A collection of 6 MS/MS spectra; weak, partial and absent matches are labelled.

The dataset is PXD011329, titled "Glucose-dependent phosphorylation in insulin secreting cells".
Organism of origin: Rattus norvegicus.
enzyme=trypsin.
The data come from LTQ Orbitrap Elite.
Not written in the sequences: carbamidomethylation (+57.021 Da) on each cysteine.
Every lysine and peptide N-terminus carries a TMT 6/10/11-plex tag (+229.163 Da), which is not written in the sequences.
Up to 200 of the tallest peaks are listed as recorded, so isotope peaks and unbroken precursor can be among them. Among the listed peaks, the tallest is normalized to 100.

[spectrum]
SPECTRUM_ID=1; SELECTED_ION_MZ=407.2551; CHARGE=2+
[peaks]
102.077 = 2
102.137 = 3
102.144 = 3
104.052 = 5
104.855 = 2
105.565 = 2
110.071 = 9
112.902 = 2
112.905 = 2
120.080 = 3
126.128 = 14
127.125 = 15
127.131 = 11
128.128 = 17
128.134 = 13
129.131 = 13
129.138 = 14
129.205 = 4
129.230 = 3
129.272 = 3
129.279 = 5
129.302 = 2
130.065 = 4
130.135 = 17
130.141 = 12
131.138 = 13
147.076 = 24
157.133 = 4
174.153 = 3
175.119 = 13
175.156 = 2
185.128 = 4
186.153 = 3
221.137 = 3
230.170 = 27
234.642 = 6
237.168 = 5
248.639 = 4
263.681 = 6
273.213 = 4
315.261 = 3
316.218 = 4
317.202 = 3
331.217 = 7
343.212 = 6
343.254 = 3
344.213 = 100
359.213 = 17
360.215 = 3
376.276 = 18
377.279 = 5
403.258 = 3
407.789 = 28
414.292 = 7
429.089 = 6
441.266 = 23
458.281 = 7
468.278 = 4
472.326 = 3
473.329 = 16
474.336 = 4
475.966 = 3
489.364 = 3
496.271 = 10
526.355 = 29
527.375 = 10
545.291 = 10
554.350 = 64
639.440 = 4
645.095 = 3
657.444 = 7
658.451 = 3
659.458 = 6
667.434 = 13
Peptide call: unassigned

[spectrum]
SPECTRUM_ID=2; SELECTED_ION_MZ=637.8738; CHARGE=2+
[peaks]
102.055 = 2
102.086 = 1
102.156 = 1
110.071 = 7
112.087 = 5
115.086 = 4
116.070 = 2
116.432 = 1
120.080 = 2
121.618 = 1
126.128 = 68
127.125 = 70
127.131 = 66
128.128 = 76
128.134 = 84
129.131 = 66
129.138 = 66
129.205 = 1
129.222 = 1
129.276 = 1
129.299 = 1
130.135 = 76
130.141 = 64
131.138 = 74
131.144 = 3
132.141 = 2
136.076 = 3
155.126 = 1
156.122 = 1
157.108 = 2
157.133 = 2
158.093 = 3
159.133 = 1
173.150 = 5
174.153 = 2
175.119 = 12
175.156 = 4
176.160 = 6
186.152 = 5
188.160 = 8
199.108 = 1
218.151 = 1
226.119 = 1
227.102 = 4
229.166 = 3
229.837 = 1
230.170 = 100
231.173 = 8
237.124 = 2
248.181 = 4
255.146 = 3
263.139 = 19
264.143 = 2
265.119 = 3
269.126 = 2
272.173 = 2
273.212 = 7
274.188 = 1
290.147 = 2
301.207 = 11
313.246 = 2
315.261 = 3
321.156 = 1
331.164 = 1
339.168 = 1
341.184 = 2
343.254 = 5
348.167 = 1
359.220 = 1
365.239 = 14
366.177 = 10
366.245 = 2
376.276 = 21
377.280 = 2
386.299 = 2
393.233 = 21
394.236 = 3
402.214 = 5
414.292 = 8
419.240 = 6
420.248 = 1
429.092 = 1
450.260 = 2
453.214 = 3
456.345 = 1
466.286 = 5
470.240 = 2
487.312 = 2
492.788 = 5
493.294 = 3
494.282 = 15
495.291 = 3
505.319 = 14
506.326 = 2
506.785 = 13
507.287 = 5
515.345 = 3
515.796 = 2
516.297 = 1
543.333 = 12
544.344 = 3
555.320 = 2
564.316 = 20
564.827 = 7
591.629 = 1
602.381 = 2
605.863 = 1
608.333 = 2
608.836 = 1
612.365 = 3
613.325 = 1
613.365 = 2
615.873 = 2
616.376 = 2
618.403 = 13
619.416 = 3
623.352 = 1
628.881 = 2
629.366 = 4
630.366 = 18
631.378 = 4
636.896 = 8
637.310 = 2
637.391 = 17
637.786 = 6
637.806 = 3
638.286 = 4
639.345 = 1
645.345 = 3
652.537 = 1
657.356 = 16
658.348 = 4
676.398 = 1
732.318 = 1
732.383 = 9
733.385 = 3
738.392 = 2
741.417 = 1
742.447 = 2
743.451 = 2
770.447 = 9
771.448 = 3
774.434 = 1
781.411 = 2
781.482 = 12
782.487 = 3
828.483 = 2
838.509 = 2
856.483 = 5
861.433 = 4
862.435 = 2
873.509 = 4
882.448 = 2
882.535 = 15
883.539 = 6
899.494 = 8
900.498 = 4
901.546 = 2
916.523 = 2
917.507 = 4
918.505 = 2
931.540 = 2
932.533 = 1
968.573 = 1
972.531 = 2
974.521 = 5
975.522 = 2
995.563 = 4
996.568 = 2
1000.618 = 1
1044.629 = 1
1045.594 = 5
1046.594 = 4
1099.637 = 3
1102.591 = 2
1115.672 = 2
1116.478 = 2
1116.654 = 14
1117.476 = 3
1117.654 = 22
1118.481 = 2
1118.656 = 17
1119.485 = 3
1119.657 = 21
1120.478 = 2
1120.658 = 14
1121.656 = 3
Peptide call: no reliable match

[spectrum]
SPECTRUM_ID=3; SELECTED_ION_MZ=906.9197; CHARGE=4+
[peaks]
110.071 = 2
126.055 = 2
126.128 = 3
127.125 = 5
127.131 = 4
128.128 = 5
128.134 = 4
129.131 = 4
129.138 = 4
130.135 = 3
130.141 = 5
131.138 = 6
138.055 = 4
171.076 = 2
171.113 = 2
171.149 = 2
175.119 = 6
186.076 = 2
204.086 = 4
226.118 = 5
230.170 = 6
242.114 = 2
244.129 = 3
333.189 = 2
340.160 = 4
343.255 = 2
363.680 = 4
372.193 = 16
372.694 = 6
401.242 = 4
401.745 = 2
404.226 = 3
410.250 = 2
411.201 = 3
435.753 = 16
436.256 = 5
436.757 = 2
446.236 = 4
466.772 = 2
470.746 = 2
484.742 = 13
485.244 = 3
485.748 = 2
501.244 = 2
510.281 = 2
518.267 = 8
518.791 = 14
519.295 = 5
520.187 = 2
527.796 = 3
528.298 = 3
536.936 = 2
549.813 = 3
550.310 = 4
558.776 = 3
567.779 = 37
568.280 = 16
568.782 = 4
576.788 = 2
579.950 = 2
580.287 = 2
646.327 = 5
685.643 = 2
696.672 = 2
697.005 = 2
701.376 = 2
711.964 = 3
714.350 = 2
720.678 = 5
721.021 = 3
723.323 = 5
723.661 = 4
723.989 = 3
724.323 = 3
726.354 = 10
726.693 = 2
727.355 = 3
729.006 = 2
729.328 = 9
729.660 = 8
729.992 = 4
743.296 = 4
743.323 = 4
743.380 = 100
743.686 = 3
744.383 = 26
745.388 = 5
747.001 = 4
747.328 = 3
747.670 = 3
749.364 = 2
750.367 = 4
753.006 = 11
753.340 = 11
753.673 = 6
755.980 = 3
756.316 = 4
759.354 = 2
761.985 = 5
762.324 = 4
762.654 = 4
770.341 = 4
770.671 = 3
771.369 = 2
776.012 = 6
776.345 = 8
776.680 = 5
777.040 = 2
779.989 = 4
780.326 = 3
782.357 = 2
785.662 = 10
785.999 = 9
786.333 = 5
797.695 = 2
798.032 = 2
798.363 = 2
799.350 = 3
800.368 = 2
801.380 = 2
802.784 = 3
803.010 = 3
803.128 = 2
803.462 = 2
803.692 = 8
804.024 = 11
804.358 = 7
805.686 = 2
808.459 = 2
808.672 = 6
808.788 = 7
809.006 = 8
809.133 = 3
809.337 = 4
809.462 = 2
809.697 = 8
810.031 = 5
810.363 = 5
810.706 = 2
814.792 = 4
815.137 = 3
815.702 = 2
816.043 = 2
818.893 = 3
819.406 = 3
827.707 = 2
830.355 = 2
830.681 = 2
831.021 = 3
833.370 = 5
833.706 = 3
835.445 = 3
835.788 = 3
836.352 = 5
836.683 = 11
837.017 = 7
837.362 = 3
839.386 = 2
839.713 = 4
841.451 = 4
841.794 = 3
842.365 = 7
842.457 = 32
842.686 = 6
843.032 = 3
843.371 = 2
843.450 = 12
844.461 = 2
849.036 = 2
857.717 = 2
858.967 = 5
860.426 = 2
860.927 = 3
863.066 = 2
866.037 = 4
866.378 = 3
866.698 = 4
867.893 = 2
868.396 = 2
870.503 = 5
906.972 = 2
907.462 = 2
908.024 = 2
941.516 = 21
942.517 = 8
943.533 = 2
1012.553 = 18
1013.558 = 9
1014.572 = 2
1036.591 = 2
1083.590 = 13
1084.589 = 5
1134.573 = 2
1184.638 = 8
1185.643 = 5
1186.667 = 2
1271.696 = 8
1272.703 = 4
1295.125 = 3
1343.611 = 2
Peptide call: LGNALGDFTCVNIRDS(ph)PPNLMVS(ph)GNM(ox)DRR
Estimated confidence: 0.20
Not ruled out: LGNALGDFT(ph)CVNIRDSPPNLMVS(ph)GNM(ox)DRR, probability 0.05
Peaks accounted for under the best match:
* 175.12 = y1 +R
* 743.32 = y12²⁺
* 711.96 = y17³⁺
* 836.35 = y20³⁺ +CVN
* 343.26 = b1 +L
* 870.50 = b7
* 833.37 = y7-H3PO4
* 230.17 = tag ion
* 126.13 = tag reporter
* 127.13 = tag reporter
* 127.13 = tag reporter
* 128.13 = tag reporter
* 128.13 = tag reporter
* 129.13 = tag reporter
* 129.14 = tag reporter
* 130.14 = tag reporter
* 130.14 = tag reporter
* 131.14 = tag reporter
* 836.68 = y20³⁺ M+1
* 837.02 = y20³⁺ M+2

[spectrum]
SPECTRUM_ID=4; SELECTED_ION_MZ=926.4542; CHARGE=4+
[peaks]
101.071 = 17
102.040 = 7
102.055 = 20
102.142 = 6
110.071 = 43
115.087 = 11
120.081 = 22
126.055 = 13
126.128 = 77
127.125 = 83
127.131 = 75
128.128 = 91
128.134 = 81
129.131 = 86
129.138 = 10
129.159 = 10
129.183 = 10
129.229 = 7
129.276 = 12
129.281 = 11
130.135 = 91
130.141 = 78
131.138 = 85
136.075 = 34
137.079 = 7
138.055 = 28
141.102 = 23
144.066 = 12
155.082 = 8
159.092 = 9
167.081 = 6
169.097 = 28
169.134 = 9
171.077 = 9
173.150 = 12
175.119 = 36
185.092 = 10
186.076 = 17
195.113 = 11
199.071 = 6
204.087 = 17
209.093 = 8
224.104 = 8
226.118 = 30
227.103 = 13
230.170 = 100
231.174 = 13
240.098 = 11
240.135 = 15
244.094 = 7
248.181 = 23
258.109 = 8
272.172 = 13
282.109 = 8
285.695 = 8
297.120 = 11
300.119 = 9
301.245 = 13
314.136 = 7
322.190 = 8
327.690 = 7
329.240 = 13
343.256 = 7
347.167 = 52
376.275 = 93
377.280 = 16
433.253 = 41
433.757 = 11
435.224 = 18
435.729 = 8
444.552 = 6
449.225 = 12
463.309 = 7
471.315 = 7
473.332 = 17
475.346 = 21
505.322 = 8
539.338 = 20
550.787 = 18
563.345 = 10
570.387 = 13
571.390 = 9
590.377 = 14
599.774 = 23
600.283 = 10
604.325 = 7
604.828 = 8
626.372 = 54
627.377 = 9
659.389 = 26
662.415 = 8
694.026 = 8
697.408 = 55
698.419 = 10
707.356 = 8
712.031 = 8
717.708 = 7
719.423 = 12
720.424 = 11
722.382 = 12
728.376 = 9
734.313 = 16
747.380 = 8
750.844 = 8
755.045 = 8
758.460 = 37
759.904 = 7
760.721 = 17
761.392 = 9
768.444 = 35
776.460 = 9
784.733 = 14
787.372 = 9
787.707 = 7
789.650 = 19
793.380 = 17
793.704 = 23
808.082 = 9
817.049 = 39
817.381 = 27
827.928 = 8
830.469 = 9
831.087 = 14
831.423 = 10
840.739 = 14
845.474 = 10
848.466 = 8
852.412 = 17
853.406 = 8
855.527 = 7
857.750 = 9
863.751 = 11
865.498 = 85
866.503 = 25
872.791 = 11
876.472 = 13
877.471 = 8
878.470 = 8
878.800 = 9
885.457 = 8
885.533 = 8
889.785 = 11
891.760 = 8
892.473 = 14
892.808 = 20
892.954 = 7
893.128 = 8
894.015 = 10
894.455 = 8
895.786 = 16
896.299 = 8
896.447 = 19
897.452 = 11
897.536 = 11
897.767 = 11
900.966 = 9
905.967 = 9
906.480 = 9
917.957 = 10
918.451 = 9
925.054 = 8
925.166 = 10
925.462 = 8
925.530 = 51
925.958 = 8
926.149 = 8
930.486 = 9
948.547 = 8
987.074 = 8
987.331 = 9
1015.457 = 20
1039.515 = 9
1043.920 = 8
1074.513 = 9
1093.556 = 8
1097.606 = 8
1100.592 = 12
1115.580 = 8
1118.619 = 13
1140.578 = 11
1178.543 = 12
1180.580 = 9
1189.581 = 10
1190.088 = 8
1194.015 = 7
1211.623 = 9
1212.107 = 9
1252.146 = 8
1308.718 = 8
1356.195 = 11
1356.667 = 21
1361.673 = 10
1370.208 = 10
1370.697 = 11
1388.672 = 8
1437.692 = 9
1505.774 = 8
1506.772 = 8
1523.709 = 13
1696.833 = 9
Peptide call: no confident match

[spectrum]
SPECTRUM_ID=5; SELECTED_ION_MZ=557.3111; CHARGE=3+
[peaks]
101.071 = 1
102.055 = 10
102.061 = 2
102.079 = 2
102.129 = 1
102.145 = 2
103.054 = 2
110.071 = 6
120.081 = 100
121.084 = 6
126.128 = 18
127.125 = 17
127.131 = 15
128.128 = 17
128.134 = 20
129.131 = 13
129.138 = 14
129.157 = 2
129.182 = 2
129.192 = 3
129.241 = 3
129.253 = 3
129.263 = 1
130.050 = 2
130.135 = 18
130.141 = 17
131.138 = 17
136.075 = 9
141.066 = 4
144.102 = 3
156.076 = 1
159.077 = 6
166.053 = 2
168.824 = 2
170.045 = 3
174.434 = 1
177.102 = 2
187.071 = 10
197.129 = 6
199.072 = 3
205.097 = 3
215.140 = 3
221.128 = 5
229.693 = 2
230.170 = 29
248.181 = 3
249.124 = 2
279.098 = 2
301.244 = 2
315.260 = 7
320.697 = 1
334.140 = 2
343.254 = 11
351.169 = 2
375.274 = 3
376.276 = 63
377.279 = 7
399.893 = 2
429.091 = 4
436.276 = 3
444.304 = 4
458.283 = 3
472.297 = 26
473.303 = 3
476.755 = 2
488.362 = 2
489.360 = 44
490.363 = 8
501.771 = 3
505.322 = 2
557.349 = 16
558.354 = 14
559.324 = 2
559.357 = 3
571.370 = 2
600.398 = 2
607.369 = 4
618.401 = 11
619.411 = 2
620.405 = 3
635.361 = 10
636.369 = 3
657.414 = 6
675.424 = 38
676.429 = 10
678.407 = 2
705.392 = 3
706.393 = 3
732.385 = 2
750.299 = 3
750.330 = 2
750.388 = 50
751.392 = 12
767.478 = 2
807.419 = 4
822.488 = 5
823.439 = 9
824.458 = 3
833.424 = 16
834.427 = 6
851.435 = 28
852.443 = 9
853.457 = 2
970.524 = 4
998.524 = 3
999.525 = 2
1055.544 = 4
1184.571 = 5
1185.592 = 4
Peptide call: none found

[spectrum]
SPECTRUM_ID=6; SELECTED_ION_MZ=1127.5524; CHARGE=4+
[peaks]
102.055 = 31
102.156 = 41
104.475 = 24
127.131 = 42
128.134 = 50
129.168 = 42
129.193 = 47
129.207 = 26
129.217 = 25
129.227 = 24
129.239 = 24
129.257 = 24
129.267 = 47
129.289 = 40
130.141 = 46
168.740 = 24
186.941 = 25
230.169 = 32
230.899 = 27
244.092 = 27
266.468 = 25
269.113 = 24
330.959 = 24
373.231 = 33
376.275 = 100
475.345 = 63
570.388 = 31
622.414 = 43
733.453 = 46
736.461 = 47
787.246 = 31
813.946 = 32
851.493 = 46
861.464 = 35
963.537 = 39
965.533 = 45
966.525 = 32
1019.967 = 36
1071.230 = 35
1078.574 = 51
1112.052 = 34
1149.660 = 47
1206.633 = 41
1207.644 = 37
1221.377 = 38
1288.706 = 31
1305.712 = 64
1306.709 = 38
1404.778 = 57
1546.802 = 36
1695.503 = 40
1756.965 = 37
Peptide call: no peptide assigned